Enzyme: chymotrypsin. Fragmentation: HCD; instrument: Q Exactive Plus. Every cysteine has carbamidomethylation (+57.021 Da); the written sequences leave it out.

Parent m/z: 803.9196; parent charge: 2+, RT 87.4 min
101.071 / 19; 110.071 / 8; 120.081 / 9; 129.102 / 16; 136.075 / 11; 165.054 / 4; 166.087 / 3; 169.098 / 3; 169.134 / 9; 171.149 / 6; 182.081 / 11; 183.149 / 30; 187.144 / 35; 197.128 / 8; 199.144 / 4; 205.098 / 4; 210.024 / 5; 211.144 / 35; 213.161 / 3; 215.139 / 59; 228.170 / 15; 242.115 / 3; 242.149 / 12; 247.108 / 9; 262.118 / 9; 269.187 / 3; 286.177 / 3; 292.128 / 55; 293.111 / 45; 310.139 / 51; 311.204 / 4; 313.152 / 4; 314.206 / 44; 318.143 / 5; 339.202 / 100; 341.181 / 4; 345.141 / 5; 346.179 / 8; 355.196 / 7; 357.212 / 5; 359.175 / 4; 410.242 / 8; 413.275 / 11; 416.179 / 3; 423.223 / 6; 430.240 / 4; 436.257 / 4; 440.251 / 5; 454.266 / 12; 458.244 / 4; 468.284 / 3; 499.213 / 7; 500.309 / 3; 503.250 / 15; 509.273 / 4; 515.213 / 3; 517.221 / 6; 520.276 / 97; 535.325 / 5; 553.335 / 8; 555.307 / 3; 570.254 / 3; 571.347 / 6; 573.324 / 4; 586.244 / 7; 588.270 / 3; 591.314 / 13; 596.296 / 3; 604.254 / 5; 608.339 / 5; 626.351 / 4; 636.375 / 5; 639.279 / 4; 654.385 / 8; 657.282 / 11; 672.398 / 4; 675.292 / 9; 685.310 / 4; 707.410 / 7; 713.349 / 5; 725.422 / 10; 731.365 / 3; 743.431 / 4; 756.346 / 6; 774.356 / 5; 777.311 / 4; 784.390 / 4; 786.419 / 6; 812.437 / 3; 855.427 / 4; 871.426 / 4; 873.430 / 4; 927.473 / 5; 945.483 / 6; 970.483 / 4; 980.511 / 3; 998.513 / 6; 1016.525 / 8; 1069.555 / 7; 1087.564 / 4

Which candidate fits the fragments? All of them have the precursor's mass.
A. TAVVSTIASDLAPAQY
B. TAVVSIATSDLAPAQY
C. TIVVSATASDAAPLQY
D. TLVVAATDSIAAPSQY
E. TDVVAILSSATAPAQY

C - TIVVSATASDAAPLQY. Matched b and y ion counts: 5 for A, 5 for B, 15 for C, 5 for D and 2 for E.

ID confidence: 99%
Peak identities: 101.071 immonium Q, 136.075 immonium Y, 169.098 internal AP, 171.149 internal VV-CO, 182.081 y1, 183.149 internal PL-CO, 187.144 a2, 197.128 b2-H2O, 199.144 internal VV, 211.144 internal PL, 213.161 internal IV, 215.139 b2, 242.149 internal LQ, 286.177 internal VVS, 292.128 y2-H2O, 293.111 y2-NH3, 310.139 y2, 314.206 b3, 339.202 internal PLQ, 345.141 internal ASDA, 357.212 internal VVSA, 410.242 internal APLQ, 413.275 b4, 423.223 y3, 500.309 b5, 503.250 y4-NH3, 520.276 y4, 553.335 b6-H2O, 571.347 b6, 591.314 y5, 654.385 b7-H2O, 672.398 b7, 725.422 b8-H2O, 743.431 b8, 927.473 b10-H2O, 945.483 b10, 998.513 b11-H2O, 1016.525 b11, 1069.555 b12-H2O, 1087.564 b12